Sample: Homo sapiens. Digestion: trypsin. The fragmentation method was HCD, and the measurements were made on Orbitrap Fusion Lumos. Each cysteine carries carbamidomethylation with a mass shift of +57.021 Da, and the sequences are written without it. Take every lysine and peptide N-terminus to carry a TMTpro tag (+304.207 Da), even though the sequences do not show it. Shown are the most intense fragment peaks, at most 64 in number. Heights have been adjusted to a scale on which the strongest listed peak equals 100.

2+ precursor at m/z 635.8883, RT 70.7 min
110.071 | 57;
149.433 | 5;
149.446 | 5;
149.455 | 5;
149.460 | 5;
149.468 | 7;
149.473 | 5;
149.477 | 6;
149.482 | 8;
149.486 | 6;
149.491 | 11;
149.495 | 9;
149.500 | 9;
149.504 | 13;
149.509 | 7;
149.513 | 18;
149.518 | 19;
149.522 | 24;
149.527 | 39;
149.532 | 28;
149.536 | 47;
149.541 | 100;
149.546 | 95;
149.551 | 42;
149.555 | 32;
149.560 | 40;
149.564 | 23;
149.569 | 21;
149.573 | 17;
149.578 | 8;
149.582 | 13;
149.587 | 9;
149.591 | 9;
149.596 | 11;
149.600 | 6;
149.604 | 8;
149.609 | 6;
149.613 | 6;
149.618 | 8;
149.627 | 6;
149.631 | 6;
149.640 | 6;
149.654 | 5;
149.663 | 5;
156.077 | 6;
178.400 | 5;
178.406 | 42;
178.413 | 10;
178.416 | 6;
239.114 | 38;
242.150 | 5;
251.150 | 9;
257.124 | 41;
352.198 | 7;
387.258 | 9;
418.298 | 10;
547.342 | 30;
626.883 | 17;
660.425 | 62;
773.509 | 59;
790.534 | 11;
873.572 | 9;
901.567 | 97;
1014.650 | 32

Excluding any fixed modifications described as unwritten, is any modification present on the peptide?
No, none.

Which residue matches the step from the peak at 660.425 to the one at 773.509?
Difference 113.084, in line with leucine or isoleucine (L/I) (residue mass 113.084).

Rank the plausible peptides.
- LEILQIHT (0.98)

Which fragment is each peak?
257.124 y2
418.298 b1
547.342 b2
660.425 b3
773.509 b4
901.567 b5
1014.650 b6
239.114 y2-18
352.198 y3-18
873.572 a5
626.883 precursor-18^2
110.071 imm H

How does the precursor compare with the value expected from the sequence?
The mass error is +0.3 ppm, as the calculated m/z is 635.8881.

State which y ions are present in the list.
y2.

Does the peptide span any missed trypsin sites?
Missed cleavages: none.